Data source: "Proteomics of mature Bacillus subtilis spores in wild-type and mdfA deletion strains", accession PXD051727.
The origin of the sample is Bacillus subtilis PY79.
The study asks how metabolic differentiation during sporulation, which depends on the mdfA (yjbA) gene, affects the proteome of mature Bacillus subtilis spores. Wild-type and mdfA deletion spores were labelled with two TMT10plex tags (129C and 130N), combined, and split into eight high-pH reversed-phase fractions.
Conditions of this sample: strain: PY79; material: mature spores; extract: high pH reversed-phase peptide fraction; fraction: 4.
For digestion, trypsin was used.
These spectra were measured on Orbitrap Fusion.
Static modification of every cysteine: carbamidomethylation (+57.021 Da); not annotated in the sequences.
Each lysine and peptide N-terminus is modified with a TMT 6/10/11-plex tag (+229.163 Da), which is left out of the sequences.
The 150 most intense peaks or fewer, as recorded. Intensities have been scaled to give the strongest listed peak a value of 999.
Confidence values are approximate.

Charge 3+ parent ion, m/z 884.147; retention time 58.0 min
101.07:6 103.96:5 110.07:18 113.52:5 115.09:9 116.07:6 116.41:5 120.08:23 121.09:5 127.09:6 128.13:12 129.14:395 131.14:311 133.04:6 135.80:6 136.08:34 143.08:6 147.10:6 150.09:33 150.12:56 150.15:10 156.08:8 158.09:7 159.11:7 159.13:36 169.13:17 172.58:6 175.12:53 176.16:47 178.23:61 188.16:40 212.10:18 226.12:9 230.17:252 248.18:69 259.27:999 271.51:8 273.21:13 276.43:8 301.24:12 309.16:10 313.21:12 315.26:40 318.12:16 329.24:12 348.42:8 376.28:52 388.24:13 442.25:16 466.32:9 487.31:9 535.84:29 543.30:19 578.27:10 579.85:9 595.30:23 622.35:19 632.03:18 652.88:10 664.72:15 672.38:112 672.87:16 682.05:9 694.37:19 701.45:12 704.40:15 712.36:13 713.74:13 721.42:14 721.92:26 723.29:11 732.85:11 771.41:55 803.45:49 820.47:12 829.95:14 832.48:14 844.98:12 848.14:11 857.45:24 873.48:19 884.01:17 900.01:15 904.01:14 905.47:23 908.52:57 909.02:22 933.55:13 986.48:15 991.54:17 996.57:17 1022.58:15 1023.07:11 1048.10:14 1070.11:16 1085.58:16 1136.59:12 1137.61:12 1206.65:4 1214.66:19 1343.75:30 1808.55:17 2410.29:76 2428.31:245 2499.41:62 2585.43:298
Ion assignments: 120.08 F immonium, 128.13 reporter, 129.14 reporter, 131.14 reporter, 133.04 C(cam) immonium, 136.08 Y immonium, 158.09 y1-NH3, 175.12 y1, 230.17 intact tag, 318.12 y2-NH3, 442.25 b2-CH4SO, 543.30 b3-CH4SO, 578.27 y4-NH3, 595.30 y4, 672.38 y8^2+, 682.05 y12^3+, 694.37 y5, 771.41 b5-CH4SO, 857.45 y6, 900.01 y10-NH3^2+, 908.52 y10^2+, 909.02 y10^2+ M+1, 986.48 y7, 1022.58 y12^2+, 1137.61 y14^2+, 1343.75 y8
Peptide matches:
1. M[+15.9949]ETLDKDKEYVFICR | 90%
Modified residues: oxidation on M1; Calculated monoisotopic mass: 2649.4115 Da; Explained intensity: 35%; Cleavages seen: 9 of 14; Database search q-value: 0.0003; From protein: Putative sulfurtransferase YtwF (ytwF, O32072); Protein positions: 52-66; Neutral mass: 2649.419 Da